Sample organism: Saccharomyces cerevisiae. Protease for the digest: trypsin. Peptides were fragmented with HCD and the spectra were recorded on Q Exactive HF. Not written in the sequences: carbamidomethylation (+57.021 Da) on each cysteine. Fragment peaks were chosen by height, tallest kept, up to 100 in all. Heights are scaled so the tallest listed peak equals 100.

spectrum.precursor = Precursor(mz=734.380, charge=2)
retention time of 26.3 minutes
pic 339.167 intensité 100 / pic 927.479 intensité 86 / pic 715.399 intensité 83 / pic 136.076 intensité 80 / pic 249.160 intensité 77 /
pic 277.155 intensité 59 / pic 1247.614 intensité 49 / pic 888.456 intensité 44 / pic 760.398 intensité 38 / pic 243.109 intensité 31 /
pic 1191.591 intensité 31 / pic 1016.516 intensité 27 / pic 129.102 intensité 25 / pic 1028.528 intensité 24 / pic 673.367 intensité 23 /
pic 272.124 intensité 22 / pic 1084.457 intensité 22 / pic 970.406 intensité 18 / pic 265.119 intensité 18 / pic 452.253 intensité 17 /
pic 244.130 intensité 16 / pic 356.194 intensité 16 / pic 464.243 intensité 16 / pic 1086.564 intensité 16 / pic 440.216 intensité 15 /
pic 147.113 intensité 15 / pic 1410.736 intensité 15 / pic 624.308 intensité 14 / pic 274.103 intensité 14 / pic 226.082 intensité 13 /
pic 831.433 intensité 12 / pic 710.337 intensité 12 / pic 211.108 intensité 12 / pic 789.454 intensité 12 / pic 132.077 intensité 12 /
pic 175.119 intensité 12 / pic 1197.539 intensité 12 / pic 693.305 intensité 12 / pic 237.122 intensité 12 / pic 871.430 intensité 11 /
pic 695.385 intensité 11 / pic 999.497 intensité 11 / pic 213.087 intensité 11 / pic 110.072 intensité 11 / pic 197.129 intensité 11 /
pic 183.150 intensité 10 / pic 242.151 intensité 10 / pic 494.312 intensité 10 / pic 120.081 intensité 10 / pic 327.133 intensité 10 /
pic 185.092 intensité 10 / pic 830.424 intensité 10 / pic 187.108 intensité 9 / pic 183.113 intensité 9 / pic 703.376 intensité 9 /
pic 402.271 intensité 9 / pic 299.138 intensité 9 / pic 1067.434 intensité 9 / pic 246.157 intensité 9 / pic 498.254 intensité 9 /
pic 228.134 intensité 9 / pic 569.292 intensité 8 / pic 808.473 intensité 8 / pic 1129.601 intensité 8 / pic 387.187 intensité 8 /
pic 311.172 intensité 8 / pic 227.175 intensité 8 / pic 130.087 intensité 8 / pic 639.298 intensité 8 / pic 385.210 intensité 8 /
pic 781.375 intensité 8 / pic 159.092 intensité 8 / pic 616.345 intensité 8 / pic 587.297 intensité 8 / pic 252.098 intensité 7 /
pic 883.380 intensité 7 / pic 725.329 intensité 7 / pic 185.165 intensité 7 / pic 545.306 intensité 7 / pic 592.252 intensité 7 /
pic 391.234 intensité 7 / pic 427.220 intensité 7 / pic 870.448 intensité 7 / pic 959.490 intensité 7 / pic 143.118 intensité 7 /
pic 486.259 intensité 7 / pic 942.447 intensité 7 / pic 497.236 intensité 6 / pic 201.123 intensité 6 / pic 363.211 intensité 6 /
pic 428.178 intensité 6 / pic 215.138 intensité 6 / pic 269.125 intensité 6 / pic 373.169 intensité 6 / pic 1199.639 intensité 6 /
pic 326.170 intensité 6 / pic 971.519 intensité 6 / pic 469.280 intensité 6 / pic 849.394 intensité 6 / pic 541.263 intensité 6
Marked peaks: 129.102 y1-H2O, 130.087 y1-NH3, 136.076 imm Y, 147.113 y1, 201.123 y2-NH3, 249.160 a2, 277.155 b2, 385.210 internal ELAA, 402.271 y4, 427.220 internal PSEL, 440.216 b3, 464.243 y9++, 498.254 internal PSELA, 541.263 b4, 569.292 internal PSELAA, 587.297 y11-H2O++, 639.298 internal PDPSEL, 715.399 y7, 830.424 y8, 927.479 y9, 1028.528 y10, 1191.591 y11
Candidate peptides:
1. IYYTPDPSELAAK, very likely, 90%
Explained intensity: 37%; Cleavages seen: 7 of 12; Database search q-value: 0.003; Protein: Fatty acid synthase subunit alpha (FAS2, P19097); Residues: 88-100; Neutral mass: 1466.745 Da; Cleavage: one end was not made by the enzyme; Residues the ladder does not order: I1-Y2, P7-E9, L10-A12